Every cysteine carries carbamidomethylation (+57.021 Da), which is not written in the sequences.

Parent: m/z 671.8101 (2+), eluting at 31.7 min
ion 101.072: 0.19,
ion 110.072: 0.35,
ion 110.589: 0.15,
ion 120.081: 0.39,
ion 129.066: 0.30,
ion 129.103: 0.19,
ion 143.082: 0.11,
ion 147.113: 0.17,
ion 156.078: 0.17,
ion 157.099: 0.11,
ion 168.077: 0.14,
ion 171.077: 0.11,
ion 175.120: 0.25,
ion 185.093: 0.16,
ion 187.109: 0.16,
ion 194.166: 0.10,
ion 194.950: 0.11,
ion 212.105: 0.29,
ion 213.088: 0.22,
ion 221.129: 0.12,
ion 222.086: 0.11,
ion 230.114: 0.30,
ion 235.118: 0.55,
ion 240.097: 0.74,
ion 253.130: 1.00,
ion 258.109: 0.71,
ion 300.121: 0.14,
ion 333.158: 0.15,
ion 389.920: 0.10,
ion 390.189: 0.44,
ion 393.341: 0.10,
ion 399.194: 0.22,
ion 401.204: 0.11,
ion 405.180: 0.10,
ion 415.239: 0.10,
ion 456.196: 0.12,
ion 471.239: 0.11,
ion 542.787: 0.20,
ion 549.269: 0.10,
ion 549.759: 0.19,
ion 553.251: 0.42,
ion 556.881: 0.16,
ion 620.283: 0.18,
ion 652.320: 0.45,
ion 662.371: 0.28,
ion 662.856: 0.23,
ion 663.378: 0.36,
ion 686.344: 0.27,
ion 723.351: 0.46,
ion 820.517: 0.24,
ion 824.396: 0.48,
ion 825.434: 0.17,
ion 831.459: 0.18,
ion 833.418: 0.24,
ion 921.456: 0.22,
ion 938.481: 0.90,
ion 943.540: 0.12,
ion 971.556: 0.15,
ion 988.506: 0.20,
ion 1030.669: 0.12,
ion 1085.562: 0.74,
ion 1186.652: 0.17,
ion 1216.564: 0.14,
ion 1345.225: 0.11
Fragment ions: 156.078 y1 +H, 253.130 y2 +P, 390.189 y3 +H, 553.251 y4 +Y, 652.320 y5 +V, 723.351 y6 +A, 824.396 y7 +T, 258.109 b2 +(ac)-NT, 405.180 b3 +F, 235.118 y2-H2O, 240.097 b2-H2O, 129.066 a1, 230.114 a2, 110.072 H immonium, 120.081 F immonium
Likeliest peptide: (ac)-NTFNTAVYHPH
Reliability: high
Precursor mass error: -3.4 ppm; Bonds covered: 9 of 10; From protein: Mucin-21 (MUC21, Q5SSG8); Observed mass: 1341.606 Da

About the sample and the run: Material from Homo sapiens was analysed. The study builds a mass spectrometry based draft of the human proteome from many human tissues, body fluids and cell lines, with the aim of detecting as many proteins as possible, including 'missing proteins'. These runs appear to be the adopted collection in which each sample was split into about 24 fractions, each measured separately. Tandem mass spectra were obtained by HCD.